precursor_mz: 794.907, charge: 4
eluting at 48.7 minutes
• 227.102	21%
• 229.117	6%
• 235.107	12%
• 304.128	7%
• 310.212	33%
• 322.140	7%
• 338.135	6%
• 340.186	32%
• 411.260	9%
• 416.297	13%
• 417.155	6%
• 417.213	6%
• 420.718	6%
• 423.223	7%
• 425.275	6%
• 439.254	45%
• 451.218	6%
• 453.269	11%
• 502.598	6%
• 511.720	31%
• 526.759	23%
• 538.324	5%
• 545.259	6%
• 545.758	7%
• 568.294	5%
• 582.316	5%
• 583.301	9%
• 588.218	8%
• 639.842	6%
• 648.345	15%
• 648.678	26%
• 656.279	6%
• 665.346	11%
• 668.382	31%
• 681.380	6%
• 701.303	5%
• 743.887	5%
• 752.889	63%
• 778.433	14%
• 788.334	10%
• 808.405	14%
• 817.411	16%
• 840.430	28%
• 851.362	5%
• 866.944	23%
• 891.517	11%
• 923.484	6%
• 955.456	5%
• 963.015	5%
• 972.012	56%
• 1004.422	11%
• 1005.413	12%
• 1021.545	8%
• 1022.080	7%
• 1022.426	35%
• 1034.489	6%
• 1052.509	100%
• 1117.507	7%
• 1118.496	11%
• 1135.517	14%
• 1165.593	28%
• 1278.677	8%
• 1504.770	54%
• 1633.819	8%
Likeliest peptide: EVASAYELLQSVDVLDLSRAGQEAWEAAR, probability 0.45
Measured neutral mass: 3175.599 Da
Identified fragments: b2 (229.117), y23 2+ (1278.677), b14 (1504.770)

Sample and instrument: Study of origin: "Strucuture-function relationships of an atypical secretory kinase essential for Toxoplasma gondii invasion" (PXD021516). Source organism: Toxoplasma gondii GT1. RON4 immunoprecipitate run into SDS-PAGE gel, in-gel trypsin digestion, nanoLC (Easy nLC 1000, C18) on Q Exactive Plus Orbitrap. Protease: trypsin. Spectra were acquired on Q Exactive Plus.